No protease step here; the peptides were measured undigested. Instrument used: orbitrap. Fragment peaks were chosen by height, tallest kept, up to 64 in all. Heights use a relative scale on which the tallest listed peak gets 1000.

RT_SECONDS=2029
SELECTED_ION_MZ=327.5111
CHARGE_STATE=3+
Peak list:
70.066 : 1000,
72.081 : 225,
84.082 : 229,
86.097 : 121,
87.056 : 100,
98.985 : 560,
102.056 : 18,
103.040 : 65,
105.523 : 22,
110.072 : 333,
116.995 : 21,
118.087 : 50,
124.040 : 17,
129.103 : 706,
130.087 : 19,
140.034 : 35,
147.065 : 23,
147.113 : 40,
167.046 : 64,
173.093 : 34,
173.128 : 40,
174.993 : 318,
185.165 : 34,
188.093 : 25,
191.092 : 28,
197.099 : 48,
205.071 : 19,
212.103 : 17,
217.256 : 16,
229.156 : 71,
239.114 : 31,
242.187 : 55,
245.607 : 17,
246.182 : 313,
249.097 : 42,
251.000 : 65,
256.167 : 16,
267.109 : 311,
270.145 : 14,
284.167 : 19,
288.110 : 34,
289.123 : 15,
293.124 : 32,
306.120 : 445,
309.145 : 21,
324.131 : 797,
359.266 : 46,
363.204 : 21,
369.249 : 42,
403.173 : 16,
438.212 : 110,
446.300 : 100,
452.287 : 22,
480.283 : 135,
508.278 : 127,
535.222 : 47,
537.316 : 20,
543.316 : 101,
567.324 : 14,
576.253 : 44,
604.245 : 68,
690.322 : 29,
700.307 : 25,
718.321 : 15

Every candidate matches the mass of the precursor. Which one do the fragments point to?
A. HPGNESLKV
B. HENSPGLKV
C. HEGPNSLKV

C, sequence HEGPNSLKV. Matching b and y ions: 5 for A, 4 for B and 7 for C.

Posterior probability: 0.99
Ions assigned: 70.066: imm(P) | 72.081: imm(V) | 84.082: imm(K-NH3) | 86.097: imm(L/I) | 87.056: imm(N) | 102.056: imm(E) | 110.072: imm(H) | 118.087: y1 | 212.103: internal-PN | 229.156: y2-NH3 | 239.114: a2 | 242.187: internal-LK | 246.182: y2 | 249.097: b2-H2O | 267.109: b2 | 306.120: b3-H2O | 324.131: b3 | 359.266: y3 | 403.173: b4-H2O | 446.300: y4 | 535.222: b5 | 543.316: y5-NH3 | 604.245: b6-H2O | 718.321: b7-NH3